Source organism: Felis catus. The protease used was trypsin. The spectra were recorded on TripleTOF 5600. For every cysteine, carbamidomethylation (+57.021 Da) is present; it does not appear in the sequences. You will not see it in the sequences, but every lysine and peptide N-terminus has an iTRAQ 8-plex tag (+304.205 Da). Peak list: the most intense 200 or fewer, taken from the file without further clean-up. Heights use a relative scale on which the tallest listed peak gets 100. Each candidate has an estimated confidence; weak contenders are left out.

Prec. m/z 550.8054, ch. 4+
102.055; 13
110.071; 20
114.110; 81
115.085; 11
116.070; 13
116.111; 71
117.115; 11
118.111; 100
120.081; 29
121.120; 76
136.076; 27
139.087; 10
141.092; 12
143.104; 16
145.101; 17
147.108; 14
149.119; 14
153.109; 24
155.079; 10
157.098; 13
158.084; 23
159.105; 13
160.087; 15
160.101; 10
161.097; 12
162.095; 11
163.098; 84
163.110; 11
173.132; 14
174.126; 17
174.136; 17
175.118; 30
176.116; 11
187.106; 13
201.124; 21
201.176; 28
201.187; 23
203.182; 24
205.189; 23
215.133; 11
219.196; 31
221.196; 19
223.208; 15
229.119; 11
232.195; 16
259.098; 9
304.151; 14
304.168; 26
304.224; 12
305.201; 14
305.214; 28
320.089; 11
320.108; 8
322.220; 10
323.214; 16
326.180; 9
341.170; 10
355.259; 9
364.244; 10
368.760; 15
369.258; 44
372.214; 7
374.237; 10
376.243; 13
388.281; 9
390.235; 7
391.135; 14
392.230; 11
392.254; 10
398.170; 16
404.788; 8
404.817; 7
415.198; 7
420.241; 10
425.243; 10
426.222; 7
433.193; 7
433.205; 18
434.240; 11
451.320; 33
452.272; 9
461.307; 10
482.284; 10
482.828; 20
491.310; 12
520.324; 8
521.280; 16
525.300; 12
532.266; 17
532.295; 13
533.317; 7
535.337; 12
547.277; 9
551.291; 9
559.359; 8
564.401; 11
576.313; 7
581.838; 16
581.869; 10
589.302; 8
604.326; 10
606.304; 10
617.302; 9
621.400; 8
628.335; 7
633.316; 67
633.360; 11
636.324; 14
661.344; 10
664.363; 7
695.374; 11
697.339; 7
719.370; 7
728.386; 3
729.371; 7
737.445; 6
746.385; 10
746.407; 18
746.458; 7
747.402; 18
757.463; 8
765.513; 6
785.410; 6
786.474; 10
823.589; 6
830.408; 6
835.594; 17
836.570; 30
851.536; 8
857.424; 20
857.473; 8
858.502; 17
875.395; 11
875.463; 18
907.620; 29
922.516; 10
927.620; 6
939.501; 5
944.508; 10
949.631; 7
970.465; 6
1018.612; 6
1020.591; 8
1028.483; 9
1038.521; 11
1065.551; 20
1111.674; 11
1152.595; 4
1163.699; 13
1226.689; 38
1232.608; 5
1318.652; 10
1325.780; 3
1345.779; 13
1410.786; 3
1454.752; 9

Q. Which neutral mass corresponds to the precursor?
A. 2199.192 Da [(m/z − 1.00728) × 4].

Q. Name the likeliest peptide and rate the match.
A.
  KVAGM(+15.99)DVELTVEER: 0.99

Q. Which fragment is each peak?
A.
mz,ion
175.12,y1
433.21,y3
532.27,y4
633.32,y5
746.41,y6
875.46,y7
369.26,b1(2+)
836.57,b2
907.62,b3
482.83,b4(2+)
1111.67,b5
1226.69,b6
1325.78,b7
415.20,y3-H2O
728.39,y6-H2O
729.37,y6-NH3
857.42,y7-H2O
320.09,internal GM(+15.99)D
102.06,imm E
305.21,tag ion
114.11,reporter ion
116.11,reporter ion
117.12,reporter ion
118.11,reporter ion
121.12,reporter ion

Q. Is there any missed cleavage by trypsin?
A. Count: 1. Location: after K1.

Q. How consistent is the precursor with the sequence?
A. Calculation gives m/z 550.8080, hence an error of -4.8 ppm.

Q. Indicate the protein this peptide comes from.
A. 14-3-3 domain-containing protein (YWHAE, A0ABI8AMS9), residues 29 to 42.